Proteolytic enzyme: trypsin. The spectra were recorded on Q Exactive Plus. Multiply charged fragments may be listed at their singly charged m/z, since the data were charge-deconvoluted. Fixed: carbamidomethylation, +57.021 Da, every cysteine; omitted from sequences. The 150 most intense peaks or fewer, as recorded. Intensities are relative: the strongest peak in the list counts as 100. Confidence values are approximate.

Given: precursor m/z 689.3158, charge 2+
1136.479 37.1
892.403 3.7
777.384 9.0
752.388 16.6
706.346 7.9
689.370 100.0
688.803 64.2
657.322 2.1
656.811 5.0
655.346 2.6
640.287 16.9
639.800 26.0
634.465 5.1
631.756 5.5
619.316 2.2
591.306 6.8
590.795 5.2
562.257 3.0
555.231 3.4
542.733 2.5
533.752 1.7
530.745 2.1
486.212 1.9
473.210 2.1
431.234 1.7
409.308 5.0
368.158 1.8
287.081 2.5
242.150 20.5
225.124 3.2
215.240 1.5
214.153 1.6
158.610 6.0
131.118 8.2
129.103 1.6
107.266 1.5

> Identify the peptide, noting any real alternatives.
1) LQDEDASSTQQR (99%)

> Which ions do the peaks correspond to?
ion	m/z
y(3)	431.234
y(5)	619.316
y(6)	706.346
y(7)	777.384
y(8)	892.403
y(10)	1136.479
b(2)	242.150
b(4)	486.212
b(2)-NH3	225.124
a(2)	214.153

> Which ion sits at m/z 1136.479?
m/z 1136.479 is y(10): the last 10 residues (DEDASSTQQR), charge 1+.

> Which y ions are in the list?
y3, y5, y6, y7, y8 and y10.

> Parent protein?
R3H domain-containing protein 1 (R3HDM1, Q15032), residues 315 to 326.

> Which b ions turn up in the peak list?
b2 and b4.